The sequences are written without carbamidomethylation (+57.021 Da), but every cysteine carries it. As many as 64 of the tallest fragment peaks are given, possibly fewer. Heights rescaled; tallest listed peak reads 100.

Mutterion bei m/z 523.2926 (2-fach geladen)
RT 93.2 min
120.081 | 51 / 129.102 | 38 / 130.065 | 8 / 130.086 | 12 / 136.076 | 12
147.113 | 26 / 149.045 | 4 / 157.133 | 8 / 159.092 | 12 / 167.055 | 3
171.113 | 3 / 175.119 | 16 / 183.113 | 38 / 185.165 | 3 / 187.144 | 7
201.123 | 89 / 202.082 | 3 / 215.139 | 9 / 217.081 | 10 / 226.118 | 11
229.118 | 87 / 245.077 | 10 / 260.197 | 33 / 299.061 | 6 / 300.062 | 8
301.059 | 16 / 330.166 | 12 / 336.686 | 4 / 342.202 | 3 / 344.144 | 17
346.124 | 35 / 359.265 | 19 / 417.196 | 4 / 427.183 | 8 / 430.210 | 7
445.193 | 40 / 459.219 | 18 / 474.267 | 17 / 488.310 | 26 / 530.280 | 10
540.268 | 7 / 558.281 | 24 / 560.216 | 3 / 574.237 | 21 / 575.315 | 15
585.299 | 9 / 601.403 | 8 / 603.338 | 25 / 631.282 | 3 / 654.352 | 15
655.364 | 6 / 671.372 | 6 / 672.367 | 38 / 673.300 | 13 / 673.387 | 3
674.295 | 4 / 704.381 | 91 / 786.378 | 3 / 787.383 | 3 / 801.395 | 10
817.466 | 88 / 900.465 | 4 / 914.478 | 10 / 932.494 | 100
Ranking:
1. IDITDEVLK, probability 0.99
Mods: none; Formula: C46H80N10O17; Error: +0.3 ppm; Bond coverage: 8 of 8; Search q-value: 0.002
Labelled peaks: y1-H2O (129.102), y1-NH3 (130.086), y1 (147.113), int. IT-CO (187.144), a2 (201.123), int. IT (215.139), int. TD (217.081), b2 (229.118), int. DE (245.077), y2 (260.197), int. DIT (330.166), b3 (342.202), int. DEV (344.144), int. TDE (346.124), y3 (359.265), int. DITD (445.193), y4 (488.310), a5 (530.280), b5-H2O (540.268), b5 (558.281), y5 (603.338), y6 (704.381), y7 (817.466), y8-H2O (914.478), y8 (932.494)
Probable co-eluting peptide: DKWSNFDPTGLER [z=3] - y1 (175.119), b3 (430.210), y4 (474.267), y5 (575.315), b5 (631.282), y6 (672.367)

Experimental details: Proteins were digested with trypsin. Instrument: Q Exactive HF, HCD.